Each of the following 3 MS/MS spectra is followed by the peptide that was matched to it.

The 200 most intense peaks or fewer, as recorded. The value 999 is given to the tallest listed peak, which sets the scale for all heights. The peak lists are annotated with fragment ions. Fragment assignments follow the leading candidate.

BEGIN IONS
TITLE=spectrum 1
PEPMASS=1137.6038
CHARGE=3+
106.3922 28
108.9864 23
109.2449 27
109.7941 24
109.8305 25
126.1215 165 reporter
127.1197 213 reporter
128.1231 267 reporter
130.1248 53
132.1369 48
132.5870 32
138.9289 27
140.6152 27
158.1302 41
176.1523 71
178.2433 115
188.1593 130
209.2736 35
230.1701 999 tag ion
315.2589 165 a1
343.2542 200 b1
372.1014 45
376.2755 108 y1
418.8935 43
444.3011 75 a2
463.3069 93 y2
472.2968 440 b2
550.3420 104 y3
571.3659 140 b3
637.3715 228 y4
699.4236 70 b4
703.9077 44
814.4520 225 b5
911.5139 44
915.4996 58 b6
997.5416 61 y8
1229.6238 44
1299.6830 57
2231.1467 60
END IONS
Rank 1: [+229.1629]-IEVQDTSGGTTALRPSASTQALSSSVSSSK[+229.1629]
Confidence: fairly confident
Alternatives: nothing close
PTMs: a TMT 6/10/11-plex tag on the N-terminus and a TMT 6/10/11-plex tag on K30
Error: -1.4 ppm

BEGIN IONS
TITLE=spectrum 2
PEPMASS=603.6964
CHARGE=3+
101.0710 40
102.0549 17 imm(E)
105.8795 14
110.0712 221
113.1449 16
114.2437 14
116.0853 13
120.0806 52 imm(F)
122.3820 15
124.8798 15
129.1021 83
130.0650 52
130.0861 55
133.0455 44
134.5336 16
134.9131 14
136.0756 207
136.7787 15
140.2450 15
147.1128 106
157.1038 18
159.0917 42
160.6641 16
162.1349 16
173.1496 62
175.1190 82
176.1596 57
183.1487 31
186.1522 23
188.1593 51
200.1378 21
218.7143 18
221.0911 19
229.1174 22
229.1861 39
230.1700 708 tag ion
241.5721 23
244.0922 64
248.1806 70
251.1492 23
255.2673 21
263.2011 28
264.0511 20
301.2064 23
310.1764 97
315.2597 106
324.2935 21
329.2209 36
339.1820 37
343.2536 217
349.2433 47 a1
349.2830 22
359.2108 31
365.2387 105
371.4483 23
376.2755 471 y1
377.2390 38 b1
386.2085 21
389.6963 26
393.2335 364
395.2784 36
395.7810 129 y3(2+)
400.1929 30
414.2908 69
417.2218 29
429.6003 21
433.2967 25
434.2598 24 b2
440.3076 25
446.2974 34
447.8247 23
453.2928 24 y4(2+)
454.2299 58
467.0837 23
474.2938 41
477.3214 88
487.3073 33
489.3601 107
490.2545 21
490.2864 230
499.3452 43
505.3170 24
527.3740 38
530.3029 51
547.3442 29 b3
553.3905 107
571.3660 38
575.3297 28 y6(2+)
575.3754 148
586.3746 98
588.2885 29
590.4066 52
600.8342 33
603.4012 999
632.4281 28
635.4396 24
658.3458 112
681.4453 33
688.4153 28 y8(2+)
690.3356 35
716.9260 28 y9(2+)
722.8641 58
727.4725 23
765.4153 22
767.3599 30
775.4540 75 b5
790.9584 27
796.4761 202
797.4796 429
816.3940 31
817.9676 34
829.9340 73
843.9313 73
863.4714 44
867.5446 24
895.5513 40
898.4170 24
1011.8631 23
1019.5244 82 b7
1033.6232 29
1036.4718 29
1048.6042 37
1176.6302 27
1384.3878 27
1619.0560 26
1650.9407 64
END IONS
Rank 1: [+229.1629]-FGLLDEDGK[+229.1629]K[+229.1629]
Confidence: fairly confident
Alternatives: nothing close
PTMs: a TMT 6/10/11-plex tag on the N-terminus, a TMT 6/10/11-plex tag on K9 and a TMT 6/10/11-plex tag on K10
Error: +1.2 ppm

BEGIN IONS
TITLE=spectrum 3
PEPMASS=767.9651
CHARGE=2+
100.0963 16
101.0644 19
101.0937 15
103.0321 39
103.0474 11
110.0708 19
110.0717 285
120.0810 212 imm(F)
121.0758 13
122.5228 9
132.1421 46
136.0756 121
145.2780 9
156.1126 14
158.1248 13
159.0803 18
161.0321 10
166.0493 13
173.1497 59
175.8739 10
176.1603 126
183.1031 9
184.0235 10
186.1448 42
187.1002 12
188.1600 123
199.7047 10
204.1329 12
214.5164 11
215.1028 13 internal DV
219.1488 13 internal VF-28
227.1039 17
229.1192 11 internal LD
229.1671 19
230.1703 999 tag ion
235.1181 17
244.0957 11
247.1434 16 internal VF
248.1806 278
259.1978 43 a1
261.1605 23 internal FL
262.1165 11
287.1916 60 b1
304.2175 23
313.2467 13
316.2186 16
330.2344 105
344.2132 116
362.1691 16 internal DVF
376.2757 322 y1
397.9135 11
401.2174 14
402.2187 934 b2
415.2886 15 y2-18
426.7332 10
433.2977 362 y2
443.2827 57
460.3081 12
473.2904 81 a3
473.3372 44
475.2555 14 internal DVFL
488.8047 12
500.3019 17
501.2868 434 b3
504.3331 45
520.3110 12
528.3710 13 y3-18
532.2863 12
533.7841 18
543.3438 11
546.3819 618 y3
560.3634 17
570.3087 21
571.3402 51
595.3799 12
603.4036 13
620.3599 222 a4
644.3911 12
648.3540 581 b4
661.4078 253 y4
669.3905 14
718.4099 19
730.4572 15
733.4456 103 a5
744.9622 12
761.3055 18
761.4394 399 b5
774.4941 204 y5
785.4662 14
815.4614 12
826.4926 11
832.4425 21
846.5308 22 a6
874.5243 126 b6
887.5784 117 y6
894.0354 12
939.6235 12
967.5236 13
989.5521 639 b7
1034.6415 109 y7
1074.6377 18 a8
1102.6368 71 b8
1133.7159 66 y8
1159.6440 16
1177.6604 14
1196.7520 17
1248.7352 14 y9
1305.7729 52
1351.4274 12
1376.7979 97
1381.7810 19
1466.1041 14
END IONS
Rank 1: [+229.1629]-GDVFLLDLGK[+229.1629]
Confidence: confident
Alternatives: nothing close
PTMs: a TMT 6/10/11-plex tag on the N-terminus and a TMT 6/10/11-plex tag on K10
Error: -1.0 ppm

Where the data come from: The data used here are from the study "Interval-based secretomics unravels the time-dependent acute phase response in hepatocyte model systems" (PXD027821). Sample origin: Homo sapiens. Secretomes dried, processed by SP3, digested with trypsin/LysC, TMT-labelled, pooled, high-pH reversed-phase fractionated into 8 fractions; nanoLC C18 50 cm, DDA on Q Exactive Plus or Orbitrap Fusion Lumos. Proteins were subjected to digestion with trypsin.